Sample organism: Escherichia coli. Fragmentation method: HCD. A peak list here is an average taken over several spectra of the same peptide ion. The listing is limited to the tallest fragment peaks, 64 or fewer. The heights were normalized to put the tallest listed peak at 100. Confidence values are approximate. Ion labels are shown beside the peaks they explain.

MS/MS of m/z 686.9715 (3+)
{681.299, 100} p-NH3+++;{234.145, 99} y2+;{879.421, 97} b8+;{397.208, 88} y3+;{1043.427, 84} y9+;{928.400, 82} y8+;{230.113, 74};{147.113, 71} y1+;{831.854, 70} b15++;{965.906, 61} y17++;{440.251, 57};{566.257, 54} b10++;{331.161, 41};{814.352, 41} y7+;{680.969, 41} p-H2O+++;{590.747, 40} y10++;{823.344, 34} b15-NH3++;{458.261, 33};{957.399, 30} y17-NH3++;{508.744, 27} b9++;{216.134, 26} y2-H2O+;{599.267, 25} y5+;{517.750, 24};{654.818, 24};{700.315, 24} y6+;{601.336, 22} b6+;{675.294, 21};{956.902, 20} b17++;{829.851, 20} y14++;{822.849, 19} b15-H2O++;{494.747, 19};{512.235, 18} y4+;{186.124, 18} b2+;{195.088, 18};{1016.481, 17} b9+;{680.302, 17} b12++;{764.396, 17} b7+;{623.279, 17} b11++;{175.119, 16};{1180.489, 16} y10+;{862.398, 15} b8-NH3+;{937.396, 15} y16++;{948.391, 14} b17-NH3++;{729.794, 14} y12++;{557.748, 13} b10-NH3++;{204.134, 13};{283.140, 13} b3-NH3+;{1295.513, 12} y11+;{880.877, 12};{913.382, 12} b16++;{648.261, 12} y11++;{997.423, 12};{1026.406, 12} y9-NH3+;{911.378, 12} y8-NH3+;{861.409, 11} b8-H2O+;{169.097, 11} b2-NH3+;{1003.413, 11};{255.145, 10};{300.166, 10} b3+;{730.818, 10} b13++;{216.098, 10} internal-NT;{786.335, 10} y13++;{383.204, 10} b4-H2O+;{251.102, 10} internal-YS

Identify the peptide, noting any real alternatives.
KGNTSLYDHN[+0.9840]NNTSDYSK
ID confidence: firm

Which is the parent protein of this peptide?
Protease 7 (ompT, P09169), residues 280 to 297.

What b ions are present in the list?
b2, b3, b6, b7, b8, b9, b10, b11, b12, b13, b15, b16 and b17.

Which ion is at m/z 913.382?
m/z 913.382 is labelled b16++, which refers to the first 16 residues (KGNTSLYDHNNNTSDY), charge 2+.